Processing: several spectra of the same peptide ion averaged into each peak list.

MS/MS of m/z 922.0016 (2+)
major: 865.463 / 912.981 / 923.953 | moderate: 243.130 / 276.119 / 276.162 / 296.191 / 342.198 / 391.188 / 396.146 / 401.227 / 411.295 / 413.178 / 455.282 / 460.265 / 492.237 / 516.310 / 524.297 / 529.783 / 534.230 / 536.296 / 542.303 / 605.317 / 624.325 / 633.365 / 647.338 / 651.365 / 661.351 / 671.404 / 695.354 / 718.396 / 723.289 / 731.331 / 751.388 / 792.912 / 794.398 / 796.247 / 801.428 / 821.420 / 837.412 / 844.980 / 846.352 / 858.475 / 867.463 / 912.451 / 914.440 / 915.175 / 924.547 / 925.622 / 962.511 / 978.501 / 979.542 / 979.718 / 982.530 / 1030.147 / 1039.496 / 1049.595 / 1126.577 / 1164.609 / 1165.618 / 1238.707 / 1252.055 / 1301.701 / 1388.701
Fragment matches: {"y2 +TR": 276.16, "y3 +D": 391.19, "y4 +T": 492.24, "y5 +L": 605.32, "y6 +L": 718.40, "y9 +AIF": 1049.60, "y10 +D": 1164.61, "y11 +H": 1301.70, "y12 +S": 1388.70, "y13^2+ +L": 751.39, "b2 +EL": 243.13, "b3 +V": 342.20, "b4 +L": 455.28, "b5 +S": 542.30, "b7 +HD": 794.40, "b9 +AI": 978.50, "b5-18": 524.30, "b6-18": 661.35, "parent-18^2+": 912.98, "y10 isotope": 1165.62}
Best hit: ELVLSHDAIFLLTDTR
P(correct): 0.99
Modified residues: none | Theoretical neutral mass: 1841.9887 Da | Order not fixed by the main ion series: E1-L2, A8-I9, T15-R16

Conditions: The analysed material came from Zea mays. The method of fragmentation was CID.